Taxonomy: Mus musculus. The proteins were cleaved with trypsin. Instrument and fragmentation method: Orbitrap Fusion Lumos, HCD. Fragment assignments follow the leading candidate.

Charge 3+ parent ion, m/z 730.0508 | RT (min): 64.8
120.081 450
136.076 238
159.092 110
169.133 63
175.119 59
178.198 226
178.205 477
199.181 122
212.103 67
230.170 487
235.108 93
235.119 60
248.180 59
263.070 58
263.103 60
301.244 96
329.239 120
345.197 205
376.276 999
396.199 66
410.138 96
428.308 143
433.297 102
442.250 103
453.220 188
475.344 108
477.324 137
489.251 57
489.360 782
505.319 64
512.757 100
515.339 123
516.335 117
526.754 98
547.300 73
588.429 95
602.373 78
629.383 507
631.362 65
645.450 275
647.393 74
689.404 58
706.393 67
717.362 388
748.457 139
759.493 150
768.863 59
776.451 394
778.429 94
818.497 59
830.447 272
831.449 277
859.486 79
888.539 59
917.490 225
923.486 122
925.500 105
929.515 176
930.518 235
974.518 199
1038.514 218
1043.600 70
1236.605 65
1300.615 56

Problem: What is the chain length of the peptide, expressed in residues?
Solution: 15 residues.

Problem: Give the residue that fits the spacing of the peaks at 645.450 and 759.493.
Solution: Gap 114.043: asparagine (N), residue mass 114.043.

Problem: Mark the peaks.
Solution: 376.276 y(1); 489.360 y(2); 588.429 y(3); 645.450 y(4); 759.493 y(5); 888.539 y(6); 329.239 b(1); 428.308 b(2); 515.339 b(3); 629.383 b(4); 776.451 b(5); 923.486 b(6); 1038.514 b(7); 1300.615 b(9); 859.486 b(6)-64; 974.518 b(7)-64; 1236.605 b(9)-64; 301.244 a(1); 748.457 a(5); 235.108 int. DF-28; 263.070 int. M(ox)D; 263.103 int. DF; 410.138 int. FM(ox)D; 120.081 F immonium; 230.170 whole tag

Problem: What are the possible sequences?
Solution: (tmt)-VVSNFM(ox)DFDENGVLK(tmt)
Certainty: very strong, 99%

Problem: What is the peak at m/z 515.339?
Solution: Peak at m/z 515.339, assigned b(3): the first 3 residues (VVS), charge 1+.

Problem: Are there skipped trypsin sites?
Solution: Zero.